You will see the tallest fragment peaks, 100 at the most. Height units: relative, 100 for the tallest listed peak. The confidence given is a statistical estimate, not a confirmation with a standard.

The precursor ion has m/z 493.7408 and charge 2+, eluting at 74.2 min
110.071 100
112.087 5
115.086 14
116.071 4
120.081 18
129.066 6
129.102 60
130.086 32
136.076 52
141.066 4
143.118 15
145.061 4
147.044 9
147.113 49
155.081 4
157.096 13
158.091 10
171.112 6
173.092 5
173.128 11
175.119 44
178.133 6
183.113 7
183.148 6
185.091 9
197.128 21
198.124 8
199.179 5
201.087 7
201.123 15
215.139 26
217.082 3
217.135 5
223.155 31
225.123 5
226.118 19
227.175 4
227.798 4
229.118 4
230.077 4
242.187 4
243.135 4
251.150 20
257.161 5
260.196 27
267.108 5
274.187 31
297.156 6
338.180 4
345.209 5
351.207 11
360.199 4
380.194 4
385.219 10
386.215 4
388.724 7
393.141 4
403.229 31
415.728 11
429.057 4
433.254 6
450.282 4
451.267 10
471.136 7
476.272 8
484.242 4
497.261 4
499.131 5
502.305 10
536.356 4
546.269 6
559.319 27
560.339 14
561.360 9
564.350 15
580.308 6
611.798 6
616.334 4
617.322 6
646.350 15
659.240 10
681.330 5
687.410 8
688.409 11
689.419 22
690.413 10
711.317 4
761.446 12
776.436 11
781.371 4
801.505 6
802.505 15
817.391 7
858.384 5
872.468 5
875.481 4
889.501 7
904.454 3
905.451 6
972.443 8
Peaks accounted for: 175.119 [y1], 711.317 [y5], 858.384 [y6], 681.330 [b5], 158.091 [y1-NH3], 112.087 [immonium R-NH3], 120.081 [immonium F]
Top hit: KFEFEMR
Assignment confidence: highly likely, 90%
Close rivals: -
Molecular formula: C45H67N11O12S | Calculated mass: 985.4691 Da | Backbone bonds with an ion: 4 of 6 | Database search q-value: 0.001 | Protein: Thyroid transcription factor 1-associated protein 26 (Ccdc59, Q8R2N0) | Residues: 186-192 | Protein's organism: Mus musculus | Order taken from the database: E3-E5
Another precursor seems to contribute: HISLLHEYNDIK, 3+, precursor 494.60. Ions: 147.113 [y1], 251.150 [b2], 260.196 [y2], 338.180 [b3], 451.267 [b4], 564.350 [b5], 781.371 [y6]

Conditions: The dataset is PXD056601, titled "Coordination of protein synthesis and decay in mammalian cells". The sample originates from Mus musculus. Enzymatic digestion was performed using trypsin. Precursors were fragmented using HCD; instrument: Orbitrap Exploris 480.